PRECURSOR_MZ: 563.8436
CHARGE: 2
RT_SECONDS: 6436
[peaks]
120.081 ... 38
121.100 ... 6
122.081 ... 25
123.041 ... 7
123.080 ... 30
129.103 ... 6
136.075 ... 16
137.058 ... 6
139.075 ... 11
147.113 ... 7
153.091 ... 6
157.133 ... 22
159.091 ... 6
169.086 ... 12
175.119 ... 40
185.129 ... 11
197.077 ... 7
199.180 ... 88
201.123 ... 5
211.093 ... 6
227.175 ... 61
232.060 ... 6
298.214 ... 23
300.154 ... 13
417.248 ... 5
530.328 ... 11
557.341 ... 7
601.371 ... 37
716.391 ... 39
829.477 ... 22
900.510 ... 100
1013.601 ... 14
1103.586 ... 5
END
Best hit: LLALDALLER (high, 99%)
Modified residues: none; Calculated mass: 1125.6758 Da; Precursor error: -2.8 ppm; Share of listed intensity explained: 70%; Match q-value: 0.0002; Neutral mass: 1125.673 Da
Identified fragments: {"y1": 175.119, "y3": 417.248, "y4": 530.328, "y5": 601.371, "y6": 716.391, "y7": 829.477, "y8": 900.510, "y9": 1013.601, "b2": 227.175, "b3": 298.214, "a2": 199.180, "int LA-CO": 157.133, "int LA": 185.129, "int ALD": 300.154}

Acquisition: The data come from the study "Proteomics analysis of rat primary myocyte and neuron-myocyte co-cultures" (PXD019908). Source species: Rattus norvegicus. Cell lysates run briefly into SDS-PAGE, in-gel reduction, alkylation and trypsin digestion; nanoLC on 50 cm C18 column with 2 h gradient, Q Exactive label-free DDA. Conditions of this sample: material: neonatal cardiomyocyte and sympathetic neuron co-culture cells; treatment: co-culture with sympathetic stellate neurons. Proteolysis: trypsin. Spectra from Q Exactive.